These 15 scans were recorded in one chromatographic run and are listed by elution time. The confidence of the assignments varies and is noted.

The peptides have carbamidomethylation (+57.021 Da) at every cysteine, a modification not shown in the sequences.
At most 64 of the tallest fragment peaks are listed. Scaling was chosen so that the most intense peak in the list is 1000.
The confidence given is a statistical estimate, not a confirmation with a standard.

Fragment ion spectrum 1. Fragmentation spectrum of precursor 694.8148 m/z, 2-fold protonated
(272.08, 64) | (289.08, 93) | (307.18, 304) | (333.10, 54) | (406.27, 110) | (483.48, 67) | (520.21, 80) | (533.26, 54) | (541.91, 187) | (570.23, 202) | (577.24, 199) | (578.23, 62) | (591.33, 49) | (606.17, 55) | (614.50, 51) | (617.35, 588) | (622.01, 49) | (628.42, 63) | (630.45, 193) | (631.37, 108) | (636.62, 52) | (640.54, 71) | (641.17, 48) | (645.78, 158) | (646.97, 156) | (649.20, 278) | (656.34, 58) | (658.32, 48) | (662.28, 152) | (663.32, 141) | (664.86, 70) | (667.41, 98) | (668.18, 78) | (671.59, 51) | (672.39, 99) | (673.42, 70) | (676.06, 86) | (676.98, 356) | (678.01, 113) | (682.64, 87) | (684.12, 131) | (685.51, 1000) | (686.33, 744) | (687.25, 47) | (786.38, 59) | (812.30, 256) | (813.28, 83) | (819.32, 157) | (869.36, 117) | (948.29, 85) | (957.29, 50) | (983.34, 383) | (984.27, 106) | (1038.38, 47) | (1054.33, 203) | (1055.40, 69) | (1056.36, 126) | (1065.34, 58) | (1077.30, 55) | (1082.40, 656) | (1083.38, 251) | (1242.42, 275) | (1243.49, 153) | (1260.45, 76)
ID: [Delta:H(2)C(2)]-EREENQGNVCK
Assignment confidence: fair
Assignments: 307.18 -> y2 | 406.27 -> y3 | 520.21 -> y4 | 577.24 -> y5 | 819.32 -> y7 | 948.29 -> y8 | 1077.30 -> y9 | 617.35 -> y10²⁺ | 570.23 -> b4 | 684.12 -> b5 | 812.30 -> b6 | 869.36 -> b7 | 983.34 -> b8 | 1082.40 -> b9 | 541.91 -> b9²⁺ | 1242.42 -> b10 | 1065.34 -> b9-NH3 | 656.34 -> a5 | 289.08 -> y2-H2O or y5²⁺ | 685.51 -> precursor-H2O²⁺ | 578.23 -> y5+i | 813.28 -> b6+i | 984.27 -> b8+i | 1083.38 -> b9+i | 1243.49 -> b10+i

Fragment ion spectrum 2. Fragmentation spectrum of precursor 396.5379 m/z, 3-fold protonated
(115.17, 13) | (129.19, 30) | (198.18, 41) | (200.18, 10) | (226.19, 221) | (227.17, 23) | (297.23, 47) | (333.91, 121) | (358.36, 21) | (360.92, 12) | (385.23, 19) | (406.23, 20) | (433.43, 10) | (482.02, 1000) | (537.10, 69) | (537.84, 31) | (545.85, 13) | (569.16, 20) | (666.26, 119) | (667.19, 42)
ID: PQPAKPYACR
Assignment confidence: firm
Assignments: 406.23 -> y3 | 666.26 -> y5 | 333.91 -> y5²⁺ | 482.02 -> y8²⁺ | 226.19 -> b2 | 198.18 -> a2 | 667.19 -> y5+i

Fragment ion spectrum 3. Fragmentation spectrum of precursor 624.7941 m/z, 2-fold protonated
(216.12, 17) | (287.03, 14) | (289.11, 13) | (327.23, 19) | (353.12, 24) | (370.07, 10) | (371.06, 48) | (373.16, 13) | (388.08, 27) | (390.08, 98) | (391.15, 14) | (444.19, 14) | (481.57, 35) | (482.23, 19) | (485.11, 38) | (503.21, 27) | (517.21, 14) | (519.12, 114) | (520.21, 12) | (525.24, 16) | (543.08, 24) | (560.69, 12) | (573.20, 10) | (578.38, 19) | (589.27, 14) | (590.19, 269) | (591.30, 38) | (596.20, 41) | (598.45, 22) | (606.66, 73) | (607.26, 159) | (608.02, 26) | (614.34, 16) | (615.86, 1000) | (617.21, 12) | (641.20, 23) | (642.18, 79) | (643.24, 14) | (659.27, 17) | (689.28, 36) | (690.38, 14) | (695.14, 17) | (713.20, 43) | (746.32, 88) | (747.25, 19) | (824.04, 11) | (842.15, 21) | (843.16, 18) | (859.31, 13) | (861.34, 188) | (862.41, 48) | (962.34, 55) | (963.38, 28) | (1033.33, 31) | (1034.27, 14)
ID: QSATN[Deamidated]GVAETNR
Assignment confidence: firm
Assignments: 390.08 -> y3 | 519.12 -> y4 | 590.19 -> y5 | 689.28 -> y6 | 746.32 -> y7 | 861.34 -> y8 | 962.34 -> y9 | 481.57 -> y9²⁺ | 1033.33 -> y10 | 388.08 -> b4 | 503.21 -> b5 | 371.06 -> b4-NH3 | 485.11 -> b5-H2O | 543.08 -> b6-NH3 | 641.20 -> b7-H2O | 642.18 -> b7-NH3 | 713.20 -> b8-NH3 | 615.86 -> precursor-H2O²⁺ | 391.15 -> y3+i | 520.21 -> y4+i | 591.30 -> y5+i | 643.24 -> b7-NH3+i | 690.38 -> y6+i | 747.25 -> y7+i | 862.41 -> y8+i | 963.38 -> y9+i | 1034.27 -> y10+i

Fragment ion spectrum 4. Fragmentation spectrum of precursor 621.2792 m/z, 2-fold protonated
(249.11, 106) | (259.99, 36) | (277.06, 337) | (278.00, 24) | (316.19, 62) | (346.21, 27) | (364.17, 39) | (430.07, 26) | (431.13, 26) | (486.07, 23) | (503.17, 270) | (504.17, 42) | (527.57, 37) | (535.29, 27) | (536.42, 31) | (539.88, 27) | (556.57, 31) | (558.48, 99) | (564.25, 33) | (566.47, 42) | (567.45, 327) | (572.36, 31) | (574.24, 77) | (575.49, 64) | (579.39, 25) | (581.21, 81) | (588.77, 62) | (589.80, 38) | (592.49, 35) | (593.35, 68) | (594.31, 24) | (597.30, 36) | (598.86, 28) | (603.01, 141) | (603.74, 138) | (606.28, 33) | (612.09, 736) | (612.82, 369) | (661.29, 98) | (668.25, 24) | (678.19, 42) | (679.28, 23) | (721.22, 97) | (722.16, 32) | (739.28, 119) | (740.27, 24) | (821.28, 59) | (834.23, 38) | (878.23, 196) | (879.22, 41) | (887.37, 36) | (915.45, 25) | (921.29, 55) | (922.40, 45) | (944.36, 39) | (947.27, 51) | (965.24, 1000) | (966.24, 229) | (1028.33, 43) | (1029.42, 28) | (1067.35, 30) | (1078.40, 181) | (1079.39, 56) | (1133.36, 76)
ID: [Delta:H(2)C(2)]-HLSGCSAPACR
Assignment confidence: fair
Assignments: 503.17 -> y4 | 574.24 -> y5 | 661.29 -> y6 | 821.28 -> y7 | 878.23 -> y8 | 965.24 -> y9 | 1078.40 -> y10 | 277.06 -> b2 | 364.17 -> b3 | 581.21 -> b5 | 668.25 -> b6 | 739.28 -> b7 | 1067.35 -> b10 | 486.07 -> y4-NH3 | 947.27 -> y9-H2O | 346.21 -> b3-H2O | 721.22 -> b7-H2O | 249.11 -> a2 | 612.09 -> precursor-H2O²⁺ | 504.17 -> y4+i | 722.16 -> b7-H2O+i | 740.27 -> b7+i | 879.22 -> y8+i | 966.24 -> y9+i | 1079.39 -> y10+i

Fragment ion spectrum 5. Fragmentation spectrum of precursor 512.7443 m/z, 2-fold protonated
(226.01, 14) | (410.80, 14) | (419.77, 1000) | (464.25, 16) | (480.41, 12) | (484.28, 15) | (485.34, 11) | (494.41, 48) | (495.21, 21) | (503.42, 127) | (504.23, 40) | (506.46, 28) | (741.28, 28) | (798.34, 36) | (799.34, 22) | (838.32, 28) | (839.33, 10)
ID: GEPPSGHSTR
Assignment confidence: fair
Assignments: 741.28 -> y7 | 838.32 -> y8 | 419.77 -> y8²⁺ | 503.42 -> precursor-H2O²⁺ | 839.33 -> y8+i

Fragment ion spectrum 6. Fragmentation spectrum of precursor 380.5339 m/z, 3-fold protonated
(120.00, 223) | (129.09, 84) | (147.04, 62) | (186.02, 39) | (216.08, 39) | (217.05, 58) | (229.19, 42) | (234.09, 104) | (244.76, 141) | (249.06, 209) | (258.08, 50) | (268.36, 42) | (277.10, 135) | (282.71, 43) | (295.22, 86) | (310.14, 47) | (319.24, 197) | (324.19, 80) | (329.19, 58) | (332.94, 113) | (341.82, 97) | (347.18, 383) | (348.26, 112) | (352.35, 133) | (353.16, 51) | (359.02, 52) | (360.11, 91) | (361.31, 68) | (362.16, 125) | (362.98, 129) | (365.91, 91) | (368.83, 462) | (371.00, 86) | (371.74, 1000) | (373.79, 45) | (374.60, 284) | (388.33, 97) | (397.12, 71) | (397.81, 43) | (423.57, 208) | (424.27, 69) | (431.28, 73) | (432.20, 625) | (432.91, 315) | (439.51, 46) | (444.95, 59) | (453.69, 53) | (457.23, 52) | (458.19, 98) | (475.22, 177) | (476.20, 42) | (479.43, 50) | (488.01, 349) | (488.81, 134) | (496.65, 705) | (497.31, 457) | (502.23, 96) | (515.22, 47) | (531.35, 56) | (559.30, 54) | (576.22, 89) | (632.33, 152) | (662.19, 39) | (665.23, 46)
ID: FERMTQLSK
Assignment confidence: firm
Assignments: 147.04 -> y1 | 234.09 -> y2 | 347.18 -> y3 | 475.22 -> y4 | 576.22 -> y5 | 432.20 -> y7²⁺ | 496.65 -> y8²⁺ | 277.10 -> b2 | 665.23 -> b5 | 397.12 -> b6²⁺ | 453.69 -> b7²⁺ | 129.09 -> y1-H2O | 216.08 -> y2-H2O | 329.19 -> y3-H2O | 457.23 -> y4-H2O | 458.19 -> y4-NH3 | 559.30 -> y5-NH3 | 324.19 -> b5-H2O²⁺ | 388.33 -> b6-H2O²⁺ | 249.06 -> a2 | 374.60 -> precursor-H2O³⁺ | 120.00 -> immonium F | 476.20 -> y4+i

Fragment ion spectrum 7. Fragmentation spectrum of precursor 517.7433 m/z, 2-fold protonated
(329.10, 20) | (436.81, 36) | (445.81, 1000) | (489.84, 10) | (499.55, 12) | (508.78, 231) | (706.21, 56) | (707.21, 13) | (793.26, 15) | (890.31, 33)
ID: GSPSPDFAEK
Assignment confidence: good
Assignments: 706.21 -> y6 | 890.31 -> y8 | 445.81 -> y8²⁺ | 436.81 -> y8-H2O²⁺ | 508.78 -> precursor-H2O²⁺ | 707.21 -> y6+i

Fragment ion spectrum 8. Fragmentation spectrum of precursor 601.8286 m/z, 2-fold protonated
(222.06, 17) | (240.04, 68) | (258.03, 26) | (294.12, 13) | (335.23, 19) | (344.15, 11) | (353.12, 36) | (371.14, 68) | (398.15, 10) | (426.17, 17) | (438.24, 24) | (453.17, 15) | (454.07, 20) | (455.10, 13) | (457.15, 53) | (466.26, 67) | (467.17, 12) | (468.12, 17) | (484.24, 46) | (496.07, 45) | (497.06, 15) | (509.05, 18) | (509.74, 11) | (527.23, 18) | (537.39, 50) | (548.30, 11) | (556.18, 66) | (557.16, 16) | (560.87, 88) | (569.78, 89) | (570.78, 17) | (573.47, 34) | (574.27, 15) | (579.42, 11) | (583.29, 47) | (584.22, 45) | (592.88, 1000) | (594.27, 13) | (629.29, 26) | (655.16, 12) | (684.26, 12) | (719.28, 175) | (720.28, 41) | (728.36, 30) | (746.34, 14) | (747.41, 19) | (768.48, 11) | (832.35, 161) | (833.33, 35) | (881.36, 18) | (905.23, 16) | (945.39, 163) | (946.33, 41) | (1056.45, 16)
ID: EKIIYVYM[Oxidation]K
Assignment confidence: firm
Assignments: 457.15 -> y3 | 556.18 -> y4 | 719.28 -> y5 | 832.35 -> y6 | 945.39 -> y7 | 537.39 -> y8²⁺ | 258.03 -> b2 | 371.14 -> b3 | 484.24 -> b4 | 240.04 -> b2-H2O | 353.12 -> b3-H2O | 466.26 -> b4-H2O | 629.29 -> b5-H2O | 728.36 -> b6-H2O | 592.88 -> precursor-H2O²⁺ | 557.16 -> y4+i | 720.28 -> y5+i | 833.33 -> y6+i | 946.33 -> y7+i

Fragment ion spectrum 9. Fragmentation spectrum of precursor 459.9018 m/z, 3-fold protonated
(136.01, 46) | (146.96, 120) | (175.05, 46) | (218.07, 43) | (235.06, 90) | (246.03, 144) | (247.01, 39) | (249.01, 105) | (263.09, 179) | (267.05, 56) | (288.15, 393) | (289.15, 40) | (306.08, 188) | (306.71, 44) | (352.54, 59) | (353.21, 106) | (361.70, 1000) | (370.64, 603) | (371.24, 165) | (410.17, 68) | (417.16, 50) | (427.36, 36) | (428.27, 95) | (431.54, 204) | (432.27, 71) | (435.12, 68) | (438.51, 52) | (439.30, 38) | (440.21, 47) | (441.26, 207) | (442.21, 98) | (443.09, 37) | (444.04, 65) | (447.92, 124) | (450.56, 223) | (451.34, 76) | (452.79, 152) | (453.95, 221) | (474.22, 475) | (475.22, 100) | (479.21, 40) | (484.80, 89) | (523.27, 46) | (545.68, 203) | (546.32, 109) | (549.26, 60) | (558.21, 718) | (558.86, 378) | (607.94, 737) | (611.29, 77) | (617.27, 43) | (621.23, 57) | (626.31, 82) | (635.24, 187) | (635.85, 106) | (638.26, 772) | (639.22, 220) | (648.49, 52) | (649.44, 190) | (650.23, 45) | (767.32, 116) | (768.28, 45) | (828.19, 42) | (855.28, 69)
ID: [Delta:H(2)C(2)]-HVFIDEHGEIR
Assignment confidence: good
Assignments: 175.05 -> y1 | 288.15 -> y2 | 417.16 -> y3 | 474.22 -> y4 | 611.29 -> y5 | 306.08 -> y5²⁺ | 370.64 -> y6²⁺ | 855.28 -> y7 | 428.27 -> y7²⁺ | 484.80 -> y8²⁺ | 558.21 -> y9²⁺ | 607.94 -> y10²⁺ | 263.09 -> b2 | 410.17 -> b3 | 523.27 -> b4 | 638.26 -> b5 | 767.32 -> b6 | 452.79 -> b7²⁺ | 545.68 -> b9²⁺ | 361.70 -> y6-H2O²⁺ | 136.01 -> a1 | 235.06 -> a2 | 453.95 -> precursor-H2O³⁺ | 475.22 -> y4+i | 639.22 -> b5+i | 768.28 -> b6+i

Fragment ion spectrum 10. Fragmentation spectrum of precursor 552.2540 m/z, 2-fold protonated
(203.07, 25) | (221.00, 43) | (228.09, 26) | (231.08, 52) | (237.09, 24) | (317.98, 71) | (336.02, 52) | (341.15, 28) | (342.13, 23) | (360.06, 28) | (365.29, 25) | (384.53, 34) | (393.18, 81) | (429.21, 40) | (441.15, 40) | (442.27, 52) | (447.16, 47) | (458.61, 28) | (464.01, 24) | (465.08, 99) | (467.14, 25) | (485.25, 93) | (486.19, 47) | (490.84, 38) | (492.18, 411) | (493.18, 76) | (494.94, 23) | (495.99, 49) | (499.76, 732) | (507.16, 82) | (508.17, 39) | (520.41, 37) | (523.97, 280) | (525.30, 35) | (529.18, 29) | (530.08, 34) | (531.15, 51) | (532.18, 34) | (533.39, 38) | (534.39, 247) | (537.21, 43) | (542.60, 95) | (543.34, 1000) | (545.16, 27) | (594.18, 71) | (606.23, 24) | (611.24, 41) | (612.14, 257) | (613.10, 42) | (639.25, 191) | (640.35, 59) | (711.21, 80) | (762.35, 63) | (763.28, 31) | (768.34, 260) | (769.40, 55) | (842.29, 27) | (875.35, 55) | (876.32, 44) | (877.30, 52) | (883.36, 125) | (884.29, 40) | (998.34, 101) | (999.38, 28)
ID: VHGVVFEDDS
Assignment confidence: firm
Assignments: 221.00 -> y2 | 336.02 -> y3 | 465.08 -> y4 | 612.14 -> y5 | 711.21 -> y6 | 237.09 -> b2 | 393.18 -> b4 | 492.18 -> b5 | 639.25 -> b6 | 768.34 -> b7 | 883.36 -> b8 | 998.34 -> b9 | 499.76 -> b9²⁺ | 203.07 -> y2-H2O | 317.98 -> y3-H2O | 447.16 -> y4-H2O | 594.18 -> y5-H2O | 543.34 -> precursor-H2O²⁺ | 493.18 -> b5+i | 613.10 -> y5+i | 640.35 -> b6+i | 769.40 -> b7+i | 884.29 -> b8+i | 999.38 -> b9+i

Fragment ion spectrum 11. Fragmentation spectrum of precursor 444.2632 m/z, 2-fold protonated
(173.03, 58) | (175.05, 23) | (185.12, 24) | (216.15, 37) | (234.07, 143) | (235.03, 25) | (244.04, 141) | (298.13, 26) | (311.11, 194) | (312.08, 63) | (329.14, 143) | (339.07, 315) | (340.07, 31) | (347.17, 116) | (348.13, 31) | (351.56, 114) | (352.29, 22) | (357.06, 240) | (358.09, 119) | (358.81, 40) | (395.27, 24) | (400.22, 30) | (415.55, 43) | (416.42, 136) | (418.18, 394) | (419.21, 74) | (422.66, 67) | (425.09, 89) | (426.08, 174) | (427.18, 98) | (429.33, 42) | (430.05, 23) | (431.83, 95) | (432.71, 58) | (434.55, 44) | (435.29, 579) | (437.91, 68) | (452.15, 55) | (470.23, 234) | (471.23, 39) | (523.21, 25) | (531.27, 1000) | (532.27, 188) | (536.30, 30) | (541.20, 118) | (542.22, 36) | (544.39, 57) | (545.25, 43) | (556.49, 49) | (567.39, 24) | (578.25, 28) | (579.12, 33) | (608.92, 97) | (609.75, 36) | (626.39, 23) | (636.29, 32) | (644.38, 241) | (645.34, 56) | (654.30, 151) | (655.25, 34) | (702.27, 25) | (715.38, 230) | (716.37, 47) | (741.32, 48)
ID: GEAVIALSK
Assignment confidence: firm
Assignments: 234.07 -> y2 | 347.17 -> y3 | 418.18 -> y4 | 531.27 -> y5 | 357.06 -> b4 | 470.23 -> b5 | 541.20 -> b6 | 654.30 -> b7 | 741.32 -> b8 | 216.15 -> y2-H2O | 400.22 -> y4-H2O | 339.07 -> b4-H2O | 452.15 -> b5-H2O | 523.21 -> b6-H2O | 636.29 -> b7-H2O | 329.14 -> y3-H2O or a4 | 435.29 -> precursor-H2O²⁺ | 419.21 -> y4+i | 471.23 -> b5+i | 532.27 -> y5+i | 542.22 -> b6+i | 655.25 -> b7+i

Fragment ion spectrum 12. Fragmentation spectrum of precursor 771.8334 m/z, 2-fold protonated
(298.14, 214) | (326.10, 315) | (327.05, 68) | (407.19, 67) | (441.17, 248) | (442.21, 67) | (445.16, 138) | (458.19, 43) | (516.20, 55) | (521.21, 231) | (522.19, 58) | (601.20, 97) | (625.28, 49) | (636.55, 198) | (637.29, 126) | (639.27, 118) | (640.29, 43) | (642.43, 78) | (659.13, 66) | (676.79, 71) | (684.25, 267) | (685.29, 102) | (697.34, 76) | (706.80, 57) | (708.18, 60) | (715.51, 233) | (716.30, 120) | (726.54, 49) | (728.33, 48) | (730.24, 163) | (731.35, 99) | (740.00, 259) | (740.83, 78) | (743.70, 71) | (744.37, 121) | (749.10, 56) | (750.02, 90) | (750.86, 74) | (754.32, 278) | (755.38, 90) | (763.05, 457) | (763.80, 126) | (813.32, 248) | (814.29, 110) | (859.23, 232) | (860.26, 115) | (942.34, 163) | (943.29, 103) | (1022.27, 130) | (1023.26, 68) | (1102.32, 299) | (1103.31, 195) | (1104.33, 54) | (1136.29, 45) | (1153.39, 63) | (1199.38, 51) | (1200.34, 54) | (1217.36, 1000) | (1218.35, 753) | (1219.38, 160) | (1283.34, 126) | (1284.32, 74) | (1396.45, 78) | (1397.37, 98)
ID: [Delta:H(2)C(2)]-IWDCEEYNM[Oxidation]IK
Assignment confidence: good
Assignments: 407.19 -> y3 | 521.21 -> y4 | 684.25 -> y5 | 813.32 -> y6 | 942.34 -> y7 | 1102.32 -> y8 | 1217.36 -> y9 | 326.10 -> b2 | 441.17 -> b3 | 601.20 -> b4 | 730.24 -> b5 | 859.23 -> b6 | 1022.27 -> b7 | 1136.29 -> b8 | 1283.34 -> b9 | 1396.45 -> b10 | 1199.38 -> y9-H2O | 1200.34 -> y9-NH3 | 298.14 -> a2 | 763.05 -> precursor-H2O²⁺ | 442.21 -> b3+i | 522.19 -> y4+i | 685.29 -> y5+i | 731.35 -> b5+i | 814.29 -> y6+i | 860.26 -> b6+i | 943.29 -> y7+i | 1023.26 -> b7+i | 1103.31 -> y8+i | 1218.35 -> y9+i | 1284.32 -> b9+i

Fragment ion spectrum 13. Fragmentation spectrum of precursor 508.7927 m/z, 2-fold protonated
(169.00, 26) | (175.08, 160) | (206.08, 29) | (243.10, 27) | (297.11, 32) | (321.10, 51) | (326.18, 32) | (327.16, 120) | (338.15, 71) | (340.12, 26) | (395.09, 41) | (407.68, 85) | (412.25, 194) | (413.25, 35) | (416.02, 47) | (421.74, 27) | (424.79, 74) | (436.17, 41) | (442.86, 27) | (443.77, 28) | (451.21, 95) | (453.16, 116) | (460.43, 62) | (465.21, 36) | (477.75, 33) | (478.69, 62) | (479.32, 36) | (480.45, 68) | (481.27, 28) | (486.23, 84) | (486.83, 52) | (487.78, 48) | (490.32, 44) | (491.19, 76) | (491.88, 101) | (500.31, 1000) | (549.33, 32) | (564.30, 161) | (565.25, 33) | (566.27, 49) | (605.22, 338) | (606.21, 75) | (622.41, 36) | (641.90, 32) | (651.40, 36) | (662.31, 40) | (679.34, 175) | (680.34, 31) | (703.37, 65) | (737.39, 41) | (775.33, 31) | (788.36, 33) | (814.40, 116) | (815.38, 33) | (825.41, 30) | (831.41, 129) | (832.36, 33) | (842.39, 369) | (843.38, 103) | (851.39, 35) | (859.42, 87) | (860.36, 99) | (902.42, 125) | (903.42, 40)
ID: IKGLPIDNF
Assignment confidence: firm
Assignments: 395.09 -> y3 | 605.22 -> y5 | 775.33 -> y7 | 412.25 -> b4 | 622.41 -> b6 | 737.39 -> b7 | 851.39 -> b8 | 490.32 -> y4-H2O | 413.25 -> b4+i | 606.21 -> y5+i

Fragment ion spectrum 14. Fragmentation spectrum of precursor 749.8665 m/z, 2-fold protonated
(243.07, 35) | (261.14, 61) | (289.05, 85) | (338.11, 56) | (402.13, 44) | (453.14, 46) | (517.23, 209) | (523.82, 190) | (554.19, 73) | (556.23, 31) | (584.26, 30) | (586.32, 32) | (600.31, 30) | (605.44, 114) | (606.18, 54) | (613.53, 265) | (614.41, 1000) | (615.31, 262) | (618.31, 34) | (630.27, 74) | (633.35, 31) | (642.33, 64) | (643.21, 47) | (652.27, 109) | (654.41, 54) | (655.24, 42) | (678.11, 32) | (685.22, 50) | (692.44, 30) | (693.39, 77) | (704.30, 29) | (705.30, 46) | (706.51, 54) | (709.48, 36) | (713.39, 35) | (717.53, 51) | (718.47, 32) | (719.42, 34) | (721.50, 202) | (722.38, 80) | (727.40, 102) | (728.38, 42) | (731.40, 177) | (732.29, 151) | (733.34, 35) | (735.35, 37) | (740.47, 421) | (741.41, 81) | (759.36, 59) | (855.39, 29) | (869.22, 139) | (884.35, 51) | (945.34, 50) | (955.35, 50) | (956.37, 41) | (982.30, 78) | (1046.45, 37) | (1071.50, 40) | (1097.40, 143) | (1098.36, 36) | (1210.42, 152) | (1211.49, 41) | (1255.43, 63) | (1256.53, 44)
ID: [Delta:H(2)C(2)]-VYLDLEWTDYR
Assignment confidence: good
Assignments: 338.11 -> y2 | 453.14 -> y3 | 554.19 -> y4 | 869.22 -> y6 | 982.30 -> y7 | 1097.40 -> y8 | 1210.42 -> y9 | 289.05 -> b2 | 402.13 -> b3 | 517.23 -> b4 | 630.27 -> b5 | 759.36 -> b6 | 945.34 -> b7 | 1046.45 -> b8 | 261.14 -> a2 | 731.40 -> a6 | 1098.36 -> y8+i | 1211.49 -> y9+i

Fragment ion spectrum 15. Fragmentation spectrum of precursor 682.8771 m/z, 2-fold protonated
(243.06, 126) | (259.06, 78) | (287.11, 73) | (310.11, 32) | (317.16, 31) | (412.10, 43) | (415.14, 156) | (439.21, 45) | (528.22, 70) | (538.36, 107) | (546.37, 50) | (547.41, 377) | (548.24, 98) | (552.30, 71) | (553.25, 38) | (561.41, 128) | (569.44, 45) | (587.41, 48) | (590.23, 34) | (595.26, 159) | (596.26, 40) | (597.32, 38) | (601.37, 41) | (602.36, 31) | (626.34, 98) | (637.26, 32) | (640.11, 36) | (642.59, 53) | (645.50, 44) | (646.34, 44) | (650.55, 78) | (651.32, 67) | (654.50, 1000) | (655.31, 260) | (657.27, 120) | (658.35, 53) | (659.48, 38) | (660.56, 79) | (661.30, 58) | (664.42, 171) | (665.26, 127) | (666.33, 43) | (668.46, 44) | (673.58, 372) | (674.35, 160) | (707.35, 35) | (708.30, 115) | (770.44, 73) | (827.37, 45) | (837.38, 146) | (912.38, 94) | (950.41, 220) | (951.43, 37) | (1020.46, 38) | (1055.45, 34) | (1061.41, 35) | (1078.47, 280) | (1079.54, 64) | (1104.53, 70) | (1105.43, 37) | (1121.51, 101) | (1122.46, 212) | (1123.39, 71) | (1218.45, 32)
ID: [Delta:H(2)C(2)]-IFQLEIGEVYK
Assignment confidence: fair
Assignments: 310.11 -> y2 | 538.36 -> y4 | 595.26 -> y5 | 708.30 -> y6 | 837.38 -> y7 | 950.41 -> y8 | 1078.47 -> y9 | 287.11 -> b2 | 415.14 -> b3 | 528.22 -> b4 | 657.27 -> b5 | 770.44 -> b6 | 827.37 -> b7 | 1055.45 -> b9 | 1218.45 -> b10 | 1061.41 -> y9-NH3 | 259.06 -> a2 | 673.58 -> precursor-H2O²⁺ | 596.26 -> y5+i | 658.35 -> b5+i | 951.43 -> y8+i | 1079.54 -> y9+i

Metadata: The sample: run type: standard; material: synthetic tryptic peptide pool. Instrument: Orbitrap Fusion ETD (fragmentation by CID). Fragment masses are of low resolution, good to about 0.5 m/z. Source: synthetic peptides.